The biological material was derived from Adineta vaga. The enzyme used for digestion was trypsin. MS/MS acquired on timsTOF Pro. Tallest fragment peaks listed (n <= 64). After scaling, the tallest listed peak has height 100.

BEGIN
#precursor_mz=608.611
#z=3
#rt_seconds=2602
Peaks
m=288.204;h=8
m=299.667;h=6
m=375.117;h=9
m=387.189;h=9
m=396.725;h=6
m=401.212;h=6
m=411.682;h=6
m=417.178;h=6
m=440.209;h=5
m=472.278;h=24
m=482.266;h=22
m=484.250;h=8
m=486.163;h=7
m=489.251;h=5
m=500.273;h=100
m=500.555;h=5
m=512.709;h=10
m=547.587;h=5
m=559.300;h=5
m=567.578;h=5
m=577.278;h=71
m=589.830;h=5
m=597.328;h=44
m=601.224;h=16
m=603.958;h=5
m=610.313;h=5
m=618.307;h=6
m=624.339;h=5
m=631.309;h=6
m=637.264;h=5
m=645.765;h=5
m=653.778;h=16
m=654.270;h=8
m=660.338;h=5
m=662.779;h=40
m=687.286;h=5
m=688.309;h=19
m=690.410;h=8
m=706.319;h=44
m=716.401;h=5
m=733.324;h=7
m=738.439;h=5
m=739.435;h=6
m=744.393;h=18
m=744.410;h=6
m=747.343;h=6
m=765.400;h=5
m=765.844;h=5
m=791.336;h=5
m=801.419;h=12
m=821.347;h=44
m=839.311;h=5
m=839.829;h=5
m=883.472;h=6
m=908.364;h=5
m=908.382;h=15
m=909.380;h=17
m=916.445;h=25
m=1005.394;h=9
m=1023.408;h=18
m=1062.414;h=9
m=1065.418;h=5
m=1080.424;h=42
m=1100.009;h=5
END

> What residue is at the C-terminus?
Arginine, R.

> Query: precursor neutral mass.
1822.811 Da, found by subtracting 1.00728 from the m/z and multiplying the difference by 3.

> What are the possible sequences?
KEEIPFGDSDEC[Carbamidomethyl]EIR
Probability: 0.99

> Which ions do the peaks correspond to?
y2 +IR 288.204, y4 +C[Carbamidomethyl]E 577.278, y5 +E 706.319, y6 +D 821.347, y7 +S 908.382, y8 +D 1023.408, y9 +G 1080.424, y11++ +PF 662.779, b3 +KEE 387.189, b4 +I 500.273, b5 +P 597.328, b6 +F 744.393, b7 +G 801.419, b7++ 401.212, b8 +D 916.445, y5-H2O 688.309, y8-H2O 1005.394, y9-H2O 1062.414, y11-H2O++ 653.778, y11-NH3++ 654.270, b4-H2O 482.266, a4 472.278, a6 716.401, int GDSD 375.117, int PFGD 417.178, y7 isotope 909.380

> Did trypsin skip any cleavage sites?
Cleavage did not occur after K1; the total is 1.

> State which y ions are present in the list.
y2, y4, y5, y6, y7, y8, y9 and y11.

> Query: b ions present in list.
b3, b4, b5, b6, b7 and b8.

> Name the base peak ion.
The m/z 500.273 peak is b4, meaning the first 4 residues (KEEI), charge 1+.